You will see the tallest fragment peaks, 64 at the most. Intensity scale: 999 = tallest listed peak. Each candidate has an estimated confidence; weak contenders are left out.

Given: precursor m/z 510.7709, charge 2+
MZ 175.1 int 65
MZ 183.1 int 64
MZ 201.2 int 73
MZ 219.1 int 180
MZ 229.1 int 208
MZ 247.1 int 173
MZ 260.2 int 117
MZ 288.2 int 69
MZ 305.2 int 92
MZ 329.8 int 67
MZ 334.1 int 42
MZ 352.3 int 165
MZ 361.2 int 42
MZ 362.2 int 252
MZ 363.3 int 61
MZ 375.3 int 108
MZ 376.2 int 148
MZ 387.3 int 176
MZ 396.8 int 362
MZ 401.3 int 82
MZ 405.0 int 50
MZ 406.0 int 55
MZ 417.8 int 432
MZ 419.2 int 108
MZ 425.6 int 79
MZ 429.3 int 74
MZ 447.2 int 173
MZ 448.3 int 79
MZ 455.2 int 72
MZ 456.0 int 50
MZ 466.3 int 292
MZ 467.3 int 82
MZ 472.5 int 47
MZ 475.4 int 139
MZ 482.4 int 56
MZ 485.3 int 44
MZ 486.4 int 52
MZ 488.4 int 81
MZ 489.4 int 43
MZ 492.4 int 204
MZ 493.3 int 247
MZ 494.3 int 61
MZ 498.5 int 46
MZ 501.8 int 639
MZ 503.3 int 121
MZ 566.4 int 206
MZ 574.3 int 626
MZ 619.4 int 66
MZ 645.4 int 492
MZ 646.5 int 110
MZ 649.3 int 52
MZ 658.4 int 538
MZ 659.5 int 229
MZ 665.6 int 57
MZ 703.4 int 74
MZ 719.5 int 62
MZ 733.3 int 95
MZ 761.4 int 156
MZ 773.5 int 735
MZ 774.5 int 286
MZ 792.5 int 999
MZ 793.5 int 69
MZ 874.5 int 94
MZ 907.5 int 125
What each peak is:
201.2 a2
229.1 b2
260.2 y2
375.3 y3
376.2 b3
396.8 y7++
419.2 a4
429.3 b4-H2O
447.2 b4
485.3 y4-H2O
501.8 precursor-H2O++
503.3 y4
574.3 y5
645.4 y6
646.5 y6 isotope
761.4 b7
792.5 y7
793.5 y7 isotope
874.5 b8
907.5 y8
Best match: LDFAAQDIK
ID confidence: firm
PTMs: none | Molecular formula: C46H73N11O15 | Precursor error: -1.5 ppm | Share of listed intensity explained: 44%

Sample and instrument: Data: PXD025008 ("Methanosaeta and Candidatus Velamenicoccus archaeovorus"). Sample conditions: run type: fraction series; organism: Methanosaeta and Candidatus Velamenicoccus archaeovorus (enrichment culture); material: cells; medium: methanogenic medium with limonene as carbon source; extract: 10 000 S pellet (10kS cells); fraction: gel slice 04. The proteins were cleaved with trypsin. Tandem mass spectra were obtained on LTQ Orbitrap Velos by means of CID fragmentation. Fragments were measured at unit resolution, so match them within 0.5 m/z.